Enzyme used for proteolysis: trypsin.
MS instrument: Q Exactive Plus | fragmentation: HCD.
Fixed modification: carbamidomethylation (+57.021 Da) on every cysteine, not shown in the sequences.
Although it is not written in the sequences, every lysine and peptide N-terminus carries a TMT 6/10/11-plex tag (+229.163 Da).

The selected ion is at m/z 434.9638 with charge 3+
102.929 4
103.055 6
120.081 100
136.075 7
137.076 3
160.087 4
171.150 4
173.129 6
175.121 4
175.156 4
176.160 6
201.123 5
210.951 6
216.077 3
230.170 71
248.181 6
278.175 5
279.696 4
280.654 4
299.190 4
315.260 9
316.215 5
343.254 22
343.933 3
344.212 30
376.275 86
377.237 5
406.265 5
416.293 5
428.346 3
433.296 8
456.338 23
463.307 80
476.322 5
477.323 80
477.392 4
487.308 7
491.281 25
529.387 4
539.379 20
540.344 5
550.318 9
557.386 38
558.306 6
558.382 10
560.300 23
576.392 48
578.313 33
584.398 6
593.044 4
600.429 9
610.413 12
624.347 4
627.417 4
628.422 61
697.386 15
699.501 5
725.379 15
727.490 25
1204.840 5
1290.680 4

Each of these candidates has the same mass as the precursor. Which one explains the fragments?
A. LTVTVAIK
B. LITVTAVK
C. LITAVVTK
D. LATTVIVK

C - LITAVVTK. Count the b and y ions that match: 2 for A, 4 for B, 8 for C and 2 for D.

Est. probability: 99%
Fragment annotation: 173.129 -> internal-VT-28, 201.123 -> internal-VT, 230.170 -> intact tag, 279.696 -> y3-18^2+, 315.260 -> a1, 343.254 -> b1, 376.275 -> y1, 428.346 -> a2, 456.338 -> b2, 477.323 -> y2, 529.387 -> a3, 539.379 -> b3-18, 557.386 -> b3, 558.382 -> y3-18, 576.392 -> y3, 600.429 -> a4, 610.413 -> b4-18, 628.422 -> b4, 727.490 -> b5